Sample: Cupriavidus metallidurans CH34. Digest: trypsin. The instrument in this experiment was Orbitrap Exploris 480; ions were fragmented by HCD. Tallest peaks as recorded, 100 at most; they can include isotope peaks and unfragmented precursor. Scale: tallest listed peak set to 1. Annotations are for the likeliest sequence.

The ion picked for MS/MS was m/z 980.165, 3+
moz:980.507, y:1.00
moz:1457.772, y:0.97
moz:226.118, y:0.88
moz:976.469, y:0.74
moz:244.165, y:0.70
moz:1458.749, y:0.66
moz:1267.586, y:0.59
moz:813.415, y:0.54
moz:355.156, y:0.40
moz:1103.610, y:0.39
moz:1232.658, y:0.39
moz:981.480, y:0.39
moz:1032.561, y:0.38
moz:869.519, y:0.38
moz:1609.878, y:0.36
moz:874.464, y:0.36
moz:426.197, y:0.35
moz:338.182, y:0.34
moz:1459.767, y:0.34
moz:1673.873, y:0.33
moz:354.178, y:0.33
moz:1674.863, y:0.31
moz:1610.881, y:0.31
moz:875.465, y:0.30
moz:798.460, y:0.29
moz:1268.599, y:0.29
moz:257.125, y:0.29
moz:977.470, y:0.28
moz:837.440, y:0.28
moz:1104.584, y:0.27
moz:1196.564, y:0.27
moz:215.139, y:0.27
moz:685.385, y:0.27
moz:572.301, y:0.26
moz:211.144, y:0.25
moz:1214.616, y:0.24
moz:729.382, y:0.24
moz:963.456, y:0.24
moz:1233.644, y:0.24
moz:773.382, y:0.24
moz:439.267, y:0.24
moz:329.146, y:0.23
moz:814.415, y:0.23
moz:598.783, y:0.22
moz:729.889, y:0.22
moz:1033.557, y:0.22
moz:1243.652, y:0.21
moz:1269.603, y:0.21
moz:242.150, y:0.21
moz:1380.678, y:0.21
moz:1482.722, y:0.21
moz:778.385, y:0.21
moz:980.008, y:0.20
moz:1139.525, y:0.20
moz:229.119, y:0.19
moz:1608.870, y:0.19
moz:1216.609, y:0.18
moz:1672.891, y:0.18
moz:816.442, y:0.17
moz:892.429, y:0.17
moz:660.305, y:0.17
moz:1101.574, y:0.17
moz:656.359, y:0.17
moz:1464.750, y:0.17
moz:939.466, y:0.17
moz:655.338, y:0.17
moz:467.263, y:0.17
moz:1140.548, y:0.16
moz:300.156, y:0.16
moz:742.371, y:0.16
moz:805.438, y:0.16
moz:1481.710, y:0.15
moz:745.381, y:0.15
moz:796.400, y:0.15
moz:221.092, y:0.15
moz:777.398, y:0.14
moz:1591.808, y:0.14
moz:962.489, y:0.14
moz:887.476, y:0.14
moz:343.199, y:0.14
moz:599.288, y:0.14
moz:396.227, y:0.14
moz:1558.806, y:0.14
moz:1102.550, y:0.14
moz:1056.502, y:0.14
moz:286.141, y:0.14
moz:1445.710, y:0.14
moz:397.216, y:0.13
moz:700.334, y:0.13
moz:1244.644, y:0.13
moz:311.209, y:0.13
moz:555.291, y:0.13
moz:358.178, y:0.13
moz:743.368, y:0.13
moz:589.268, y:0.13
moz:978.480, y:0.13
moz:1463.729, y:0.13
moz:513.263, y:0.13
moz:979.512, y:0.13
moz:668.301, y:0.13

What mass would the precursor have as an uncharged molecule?
With 1.00728 as the proton mass, (m/z − 1.00728) × 3 = 2937.473 Da.

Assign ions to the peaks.
y2 +PK (244.165), y5 +QAE (572.301), y6 +L (685.385), y6²⁺ (343.199), y7 +L (798.460), y8 +A (869.519), y9 +Y (1032.561), y10 +A (1103.610), y11 +E (1232.658), y13 +PQ (1457.772), y13²⁺ (729.382), y14 +T (1558.806), b6 (742.371), b7 +A (813.415), b8 +Y (976.469), b9 +Y (1139.525), b10 +G (1196.564), b10²⁺ (598.783), b11 +A (1267.586), b12 +L (1380.678), b13 +T (1481.710), y11-H2O (1214.616), b13-H2O (1463.729), int GAL (242.150), int QEA (329.146), int PQEA (426.197), b10²⁺+i (599.288), y13²⁺+i (729.889), b6+i (743.368), b7+i (814.415), b8+i (977.470), b8+2i (978.480), y9+i (1033.557), b11+i (1268.599), b11+2i (1269.603), b13+i (1482.722)

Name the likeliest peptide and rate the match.
KQQDELAYYGALTPQEAYALLQAEPK
Match probability: 99%

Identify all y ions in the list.
y2, y5, y6, y7, y8, y9, y10, y11, y13 and y14.